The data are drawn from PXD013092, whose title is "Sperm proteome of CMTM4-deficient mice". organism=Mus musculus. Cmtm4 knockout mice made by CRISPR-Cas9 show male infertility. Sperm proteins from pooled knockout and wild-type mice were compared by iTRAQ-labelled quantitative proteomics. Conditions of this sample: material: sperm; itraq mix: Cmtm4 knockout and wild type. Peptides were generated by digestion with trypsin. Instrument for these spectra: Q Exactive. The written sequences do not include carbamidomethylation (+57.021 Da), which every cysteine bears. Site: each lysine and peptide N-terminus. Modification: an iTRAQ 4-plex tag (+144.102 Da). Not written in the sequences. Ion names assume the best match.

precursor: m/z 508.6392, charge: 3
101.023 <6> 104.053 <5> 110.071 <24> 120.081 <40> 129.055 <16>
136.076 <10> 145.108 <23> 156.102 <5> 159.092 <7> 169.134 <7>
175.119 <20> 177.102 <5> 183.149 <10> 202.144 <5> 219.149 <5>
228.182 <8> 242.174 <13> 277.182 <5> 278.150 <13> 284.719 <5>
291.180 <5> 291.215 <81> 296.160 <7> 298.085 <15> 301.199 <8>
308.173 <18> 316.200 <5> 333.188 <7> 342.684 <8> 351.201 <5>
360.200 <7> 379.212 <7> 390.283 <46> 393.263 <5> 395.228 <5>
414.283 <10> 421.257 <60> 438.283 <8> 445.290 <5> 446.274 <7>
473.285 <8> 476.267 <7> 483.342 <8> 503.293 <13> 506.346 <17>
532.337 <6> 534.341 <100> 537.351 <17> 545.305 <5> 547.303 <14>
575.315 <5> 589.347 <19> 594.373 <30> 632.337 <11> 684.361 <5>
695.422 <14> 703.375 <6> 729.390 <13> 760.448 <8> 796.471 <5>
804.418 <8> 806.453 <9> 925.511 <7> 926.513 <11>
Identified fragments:
m/z 291.215: y1
m/z 390.283: y2
m/z 537.351: y3
m/z 594.373: y4
m/z 695.422: y5
m/z 796.471: y6
m/z 308.173: b1
m/z 421.257: b2
m/z 534.341: b3
m/z 393.263: a2
m/z 506.346: a3
m/z 278.150: int PPT-H2O
m/z 296.160: int PPT
m/z 120.081: imm(F)
m/z 136.076: imm(Y)
m/z 145.108: intact tag
Candidates, best first: {"YLIPPTTGFVK": "99%"}
Mass error: -3.0 ppm | Share of listed intensity explained: 54% | Cleavages seen: 9 of 10 | From protein: Ciliary microtubule associated protein 1A (Cimap1a, Q920N1) | Residues: 30-40 | Protein's organism: Mus musculus | Precursor neutral mass: 1522.896 Da | Residues the ladder does not order: none